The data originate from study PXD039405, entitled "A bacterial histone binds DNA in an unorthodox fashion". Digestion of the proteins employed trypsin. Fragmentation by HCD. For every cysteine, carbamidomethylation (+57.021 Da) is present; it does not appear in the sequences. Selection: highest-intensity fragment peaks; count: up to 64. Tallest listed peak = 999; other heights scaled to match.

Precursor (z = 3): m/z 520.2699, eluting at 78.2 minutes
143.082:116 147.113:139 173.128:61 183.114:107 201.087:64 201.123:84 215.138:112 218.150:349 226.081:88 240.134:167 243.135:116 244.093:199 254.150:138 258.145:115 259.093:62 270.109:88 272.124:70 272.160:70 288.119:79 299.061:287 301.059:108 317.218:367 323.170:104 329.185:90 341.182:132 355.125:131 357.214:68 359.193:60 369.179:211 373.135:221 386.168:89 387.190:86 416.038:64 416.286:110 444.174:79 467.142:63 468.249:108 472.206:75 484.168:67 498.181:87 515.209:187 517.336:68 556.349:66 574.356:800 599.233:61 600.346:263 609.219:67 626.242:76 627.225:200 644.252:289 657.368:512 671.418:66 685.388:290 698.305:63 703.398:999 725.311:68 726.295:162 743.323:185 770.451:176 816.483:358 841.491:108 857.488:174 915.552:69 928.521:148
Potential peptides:
1. AAENEEVIEGTVVAK: 99%
Molecular formula: C66H111N17O26
Calculated mass: 1557.7886 Da
Precursor error: -0.5 ppm
Matched intensity: 68%
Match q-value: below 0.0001
Neutral mass: 1557.788 Da
Order not shown by the fragments: none
Labelled peaks: 143.082 b2; 147.113 y1; 201.087 internal AE; 201.123 y2-NH3; 215.138 internal IE-CO; 218.150 y2; 226.081 internal EN-H2O; 240.134 internal GTV-H2O; 243.135 internal IE; 244.093 internal EN; 258.145 internal GTV; 259.093 internal EE; 270.109 internal EGT-H2O; 272.124 b3; 288.119 internal EGT; 317.218 y3; 355.125 internal ENE-H2O; 357.214 internal GTVV; 373.135 internal ENE; 386.168 b4; 387.190 internal EGTV; 416.286 y4; 444.174 internal AENE; 472.206 internal NEEV; 498.181 b5-NH3; 515.209 b5; 517.336 y5; 556.349 y6-H2O; 574.356 y6; 626.242 b6-H2O; 627.225 b6-NH3; 644.252 b6; 685.388 y7-H2O; 703.398 y7; 725.311 b7-H2O; 726.295 b7-NH3; 743.323 b7; 816.483 y8; 915.552 y9